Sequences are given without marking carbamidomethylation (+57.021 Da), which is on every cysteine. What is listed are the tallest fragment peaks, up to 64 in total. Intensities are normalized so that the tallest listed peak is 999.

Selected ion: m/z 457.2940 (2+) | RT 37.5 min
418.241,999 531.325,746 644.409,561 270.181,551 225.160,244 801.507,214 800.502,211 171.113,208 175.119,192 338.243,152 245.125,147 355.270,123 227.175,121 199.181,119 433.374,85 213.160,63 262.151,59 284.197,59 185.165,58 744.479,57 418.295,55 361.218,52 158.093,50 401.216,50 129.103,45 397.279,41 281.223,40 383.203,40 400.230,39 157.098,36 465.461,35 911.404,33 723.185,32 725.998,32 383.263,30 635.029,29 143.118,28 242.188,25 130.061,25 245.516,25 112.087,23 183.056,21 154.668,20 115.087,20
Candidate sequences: {"LGVLLGVSR": 0.99}
Calculated monoisotopic mass: 912.5757 Da
Error: -2.4 ppm
Cleavages seen: 8 of 8
Neutral mass: 912.573 Da
Stretches of unproven order: none
Assigned peaks: y1 175.119, y2 262.151, y3 361.218, y4 418.241, y5 531.325, y6 644.409, y8 800.502, b2 171.113, b3 270.181, b4 383.263, y1-NH3 158.093, y2-NH3 245.125, y4-H2O 400.230, y4-NH3 401.216, a2 143.118, a3 242.188, a4 355.270, int GV-CO 129.103, int GV 157.098, int VL-CO 185.165, int LL-CO 199.181, int VL 213.160, int LL 227.175, int LLG 284.197, Imm-R-NH3 112.087, y8 isotope 801.507

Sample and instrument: Species of origin: Homo sapiens. Which fragmentation method? HCD.